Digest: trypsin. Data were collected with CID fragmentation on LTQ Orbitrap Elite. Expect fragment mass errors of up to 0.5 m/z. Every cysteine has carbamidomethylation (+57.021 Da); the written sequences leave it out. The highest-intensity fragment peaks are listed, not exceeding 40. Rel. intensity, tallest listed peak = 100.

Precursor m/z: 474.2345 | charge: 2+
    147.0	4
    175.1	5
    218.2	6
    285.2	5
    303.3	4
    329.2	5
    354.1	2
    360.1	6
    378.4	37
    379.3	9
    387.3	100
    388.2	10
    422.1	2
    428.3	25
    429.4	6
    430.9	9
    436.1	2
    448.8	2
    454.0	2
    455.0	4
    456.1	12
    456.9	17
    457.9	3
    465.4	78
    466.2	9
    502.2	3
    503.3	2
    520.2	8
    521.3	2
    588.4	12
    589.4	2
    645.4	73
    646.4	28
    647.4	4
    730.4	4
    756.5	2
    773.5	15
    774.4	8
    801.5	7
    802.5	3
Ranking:
#1 SSQGCPIAK | 99%
Mods: only the fixed ones | Elemental formula: C38H66N12O14S | Monoisotopic mass: 946.4542 Da | Mass error: +0.2 ppm | Intensity explained: 77% | Bonds covered: 7 of 8 | From protein: Methylcytosine dioxygenase TET2 (TET2, Q6N021) | Residues: 1189-1197 | Order not fixed by the main ion series: P6-I7
Identified fragments: y2+ (218.2); y4+ (428.3); y5+ (588.4); y6+ (645.4); y7+ (773.5); y7++ (387.3); y8++ (430.9); b2+ (175.1); b3+ (303.3); b4+ (360.1); b5+ (520.2); b7+ (730.4); b8+ (801.5); y7-NH3+ (756.5); b3-H2O+ (285.2); b5-H2O+ (502.2); prec-H2O++ (465.4); y4+ isotope (429.4); b5+ isotope (521.3); y5+ isotope (589.4); y6+ isotope (646.4); y7+ isotope (774.4); b8+ isotope (802.5)